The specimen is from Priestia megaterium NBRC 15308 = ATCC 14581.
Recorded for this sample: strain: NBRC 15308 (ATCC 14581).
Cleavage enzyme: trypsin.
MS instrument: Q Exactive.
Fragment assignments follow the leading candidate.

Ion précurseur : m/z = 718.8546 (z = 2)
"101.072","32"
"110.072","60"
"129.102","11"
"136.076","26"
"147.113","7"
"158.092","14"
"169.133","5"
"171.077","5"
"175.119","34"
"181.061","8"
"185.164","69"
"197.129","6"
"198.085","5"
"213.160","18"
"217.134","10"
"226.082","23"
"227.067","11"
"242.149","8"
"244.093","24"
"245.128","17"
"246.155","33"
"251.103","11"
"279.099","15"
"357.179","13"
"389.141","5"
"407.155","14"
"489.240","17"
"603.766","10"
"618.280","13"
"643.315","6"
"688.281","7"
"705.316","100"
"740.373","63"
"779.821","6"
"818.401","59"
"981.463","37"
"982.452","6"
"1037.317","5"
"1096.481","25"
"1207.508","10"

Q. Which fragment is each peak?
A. 101.072 -> imm. Q, 136.076 -> imm. Y, 158.092 -> y1-NH3, 175.119 -> y1, 185.164 -> a2, 213.160 -> b2, 242.149 -> LQ internal, 244.093 -> QD internal, 246.155 -> y2, 251.103 -> DY-CO internal, 279.099 -> DY internal, 357.179 -> LQD internal, 407.155 -> QDY internal, 489.240 -> y4, 603.766 -> y10-H2O^2, 618.280 -> y5, 688.281 -> y6-NH3, 705.316 -> y6, 818.401 -> y7, 981.463 -> y8, 1096.481 -> y9, 1207.508 -> y10-NH3

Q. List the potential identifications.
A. VLQDYLSENEAR (99%)